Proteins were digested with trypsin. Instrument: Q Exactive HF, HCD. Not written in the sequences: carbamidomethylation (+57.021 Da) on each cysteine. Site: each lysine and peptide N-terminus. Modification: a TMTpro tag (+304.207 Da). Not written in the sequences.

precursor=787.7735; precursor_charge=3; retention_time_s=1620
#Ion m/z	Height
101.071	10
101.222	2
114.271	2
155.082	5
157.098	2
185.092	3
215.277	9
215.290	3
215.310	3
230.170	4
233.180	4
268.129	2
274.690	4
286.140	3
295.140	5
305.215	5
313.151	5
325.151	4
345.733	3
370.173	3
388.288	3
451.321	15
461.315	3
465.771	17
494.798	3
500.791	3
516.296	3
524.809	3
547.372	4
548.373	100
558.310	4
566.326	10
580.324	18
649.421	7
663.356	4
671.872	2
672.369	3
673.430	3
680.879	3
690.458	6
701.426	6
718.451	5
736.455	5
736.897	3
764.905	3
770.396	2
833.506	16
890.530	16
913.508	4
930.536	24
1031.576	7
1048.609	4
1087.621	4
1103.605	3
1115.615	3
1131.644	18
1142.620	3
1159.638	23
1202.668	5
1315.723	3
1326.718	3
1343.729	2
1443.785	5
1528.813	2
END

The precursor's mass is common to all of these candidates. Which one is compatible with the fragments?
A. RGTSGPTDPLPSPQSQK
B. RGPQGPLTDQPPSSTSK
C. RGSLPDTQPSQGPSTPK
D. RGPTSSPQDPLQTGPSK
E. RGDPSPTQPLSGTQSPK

C
The number of matched b and y ions is 2 for A, 2 for B, 20 for C, 4 for D and 4 for E.

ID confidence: 99%
Fragment ions: {"101.071": "imm Q", "155.082": "int. GP", "157.098": "int. PS-CO", "185.092": "int. PS", "268.129": "int. PST-H2O", "274.690": "y2^2", "286.140": "int. PST", "295.140": "int. QPS-H2O", "305.215": "intact tag", "313.151": "int. QPS", "370.173": "int. PSQG", "451.321": "y1", "461.315": "b1", "465.771": "b6^2", "500.791": "y7-H2O^2", "516.296": "b7^2", "548.373": "y2", "580.324": "b8^2", "649.421": "y3", "663.356": "b10-H2O^2", "672.369": "b10^2", "690.458": "a4", "701.426": "b4-NH3", "718.451": "b4", "736.455": "y4", "764.905": "b12^2", "833.506": "y5", "890.530": "y6", "913.508": "b6-NH3", "930.536": "b6", "1031.576": "b7", "1087.621": "y8-H2O", "1131.644": "a8", "1142.620": "b8-NH3", "1159.638": "b8", "1202.668": "y9", "1315.723": "a10", "1343.729": "b10", "1528.813": "b12"}